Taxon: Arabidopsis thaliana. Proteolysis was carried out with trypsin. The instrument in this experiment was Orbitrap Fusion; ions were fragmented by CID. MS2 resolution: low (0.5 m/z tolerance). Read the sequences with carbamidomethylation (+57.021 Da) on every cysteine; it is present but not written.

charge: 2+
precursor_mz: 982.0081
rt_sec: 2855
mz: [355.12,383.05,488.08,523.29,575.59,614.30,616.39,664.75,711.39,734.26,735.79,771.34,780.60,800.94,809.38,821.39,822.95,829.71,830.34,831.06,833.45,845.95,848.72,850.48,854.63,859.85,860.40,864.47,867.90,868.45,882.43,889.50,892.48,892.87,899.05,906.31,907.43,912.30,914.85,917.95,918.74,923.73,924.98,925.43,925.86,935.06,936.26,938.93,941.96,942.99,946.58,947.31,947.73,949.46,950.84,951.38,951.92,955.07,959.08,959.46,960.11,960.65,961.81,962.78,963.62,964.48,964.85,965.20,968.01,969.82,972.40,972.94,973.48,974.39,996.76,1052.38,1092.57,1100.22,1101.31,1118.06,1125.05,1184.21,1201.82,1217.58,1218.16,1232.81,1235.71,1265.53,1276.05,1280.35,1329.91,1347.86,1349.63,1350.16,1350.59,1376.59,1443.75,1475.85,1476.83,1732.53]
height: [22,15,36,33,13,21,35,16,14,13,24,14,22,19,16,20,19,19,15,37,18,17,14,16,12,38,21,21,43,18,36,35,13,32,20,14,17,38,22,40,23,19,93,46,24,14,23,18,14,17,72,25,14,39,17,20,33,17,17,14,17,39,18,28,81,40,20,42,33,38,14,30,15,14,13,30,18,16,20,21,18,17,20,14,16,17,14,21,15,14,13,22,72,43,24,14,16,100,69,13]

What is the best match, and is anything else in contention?
KGPMSLPQPYTFKPSPST (secure)

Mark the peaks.
488.08 y5, 616.39 y6, 864.47 y8, 1349.63 y12, 889.50 y16(2+), 917.95 y17(2+), 614.30 b6, 711.39 b7, 1347.86 b12, 1475.85 b13, 821.39 b8-H2O, 972.94 p-H2O(2+), 1476.83 b13 isotope

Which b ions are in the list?
b6, b7, b12 and b13.

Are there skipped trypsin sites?
n = 1; after K1.

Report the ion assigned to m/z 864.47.
m/z 864.47 is identified as y8, representing the last 8 residues (TFKPSPST), charge 1+.